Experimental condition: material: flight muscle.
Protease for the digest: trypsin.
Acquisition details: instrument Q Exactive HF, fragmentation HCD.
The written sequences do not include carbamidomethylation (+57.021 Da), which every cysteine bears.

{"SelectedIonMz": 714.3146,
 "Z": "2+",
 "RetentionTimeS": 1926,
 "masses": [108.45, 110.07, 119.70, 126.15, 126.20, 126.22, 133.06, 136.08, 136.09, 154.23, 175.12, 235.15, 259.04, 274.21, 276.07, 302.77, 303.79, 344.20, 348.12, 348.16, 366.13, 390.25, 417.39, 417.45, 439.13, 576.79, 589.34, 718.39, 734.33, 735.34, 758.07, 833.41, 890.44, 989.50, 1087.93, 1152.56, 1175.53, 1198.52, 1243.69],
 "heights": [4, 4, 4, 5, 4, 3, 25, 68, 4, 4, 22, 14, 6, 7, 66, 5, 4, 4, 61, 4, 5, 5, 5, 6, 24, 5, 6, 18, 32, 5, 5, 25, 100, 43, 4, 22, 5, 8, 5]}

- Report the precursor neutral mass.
  First m/z − 1.00728, then × 2: 1426.615 Da.

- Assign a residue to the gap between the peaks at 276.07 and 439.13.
  Peak-to-peak difference 163.06; matches tyrosine (Y), residue mass 163.06.

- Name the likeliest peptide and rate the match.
  1) DCYVGDEAQSKR (99%)

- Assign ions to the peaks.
  - 136.08: Y immonium
- 175.12: y1
- 276.07: b2
- 344.20: internal QSK
- 390.25: y3
- 439.13: b3
- 576.79: y10^2
- 589.34: y5
- 718.39: y6
- 833.41: y7
- 890.44: y8
- 989.50: y9
- 1152.56: y10

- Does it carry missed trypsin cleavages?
  The number of missed sites is 1: after K11.